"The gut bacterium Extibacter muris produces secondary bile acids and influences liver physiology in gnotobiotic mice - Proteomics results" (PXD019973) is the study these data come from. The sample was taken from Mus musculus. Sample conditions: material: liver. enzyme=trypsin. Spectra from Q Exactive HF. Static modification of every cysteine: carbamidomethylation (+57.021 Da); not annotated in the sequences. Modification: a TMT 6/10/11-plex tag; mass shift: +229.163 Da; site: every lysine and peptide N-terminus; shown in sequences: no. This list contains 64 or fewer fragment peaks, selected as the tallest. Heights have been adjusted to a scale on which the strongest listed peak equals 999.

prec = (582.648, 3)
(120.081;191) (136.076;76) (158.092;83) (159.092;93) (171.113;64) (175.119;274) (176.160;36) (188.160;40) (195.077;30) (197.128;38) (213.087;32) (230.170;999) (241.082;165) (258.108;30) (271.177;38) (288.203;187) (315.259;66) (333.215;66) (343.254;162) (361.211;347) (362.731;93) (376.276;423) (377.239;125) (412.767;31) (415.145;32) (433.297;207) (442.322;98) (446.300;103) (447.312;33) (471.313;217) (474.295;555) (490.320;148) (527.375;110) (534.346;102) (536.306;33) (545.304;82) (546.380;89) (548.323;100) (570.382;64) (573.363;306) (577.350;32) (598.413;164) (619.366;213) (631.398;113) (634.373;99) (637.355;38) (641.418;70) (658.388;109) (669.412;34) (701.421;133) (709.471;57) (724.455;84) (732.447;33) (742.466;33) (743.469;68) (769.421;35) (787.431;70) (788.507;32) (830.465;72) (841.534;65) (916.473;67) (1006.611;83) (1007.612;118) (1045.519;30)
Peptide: MLVQEEELQEIR (confidence 99%)
Modifications: only the fixed ones | Elemental formula: C72[13C]4H129N18[15N]O25S | Theoretical neutral mass: 1744.9232 Da | Explained intensity: 45% | Observed mass: 1744.922 Da
Fragment matches: y1-NH3 (158.092) | y1 (175.119) | tag ion (230.170) | y2-NH3 (271.177) | y2 (288.203) | a1 (333.215) | b1 (361.211) | a2 (446.300) | b2 (474.295) | y4 (545.304) | b3 (573.363) | y5 (658.388) | b4 (701.421) | y6-H2O (769.421) | y6 (787.431) | b5 (830.465) | y7 (916.473) | y8 (1045.519)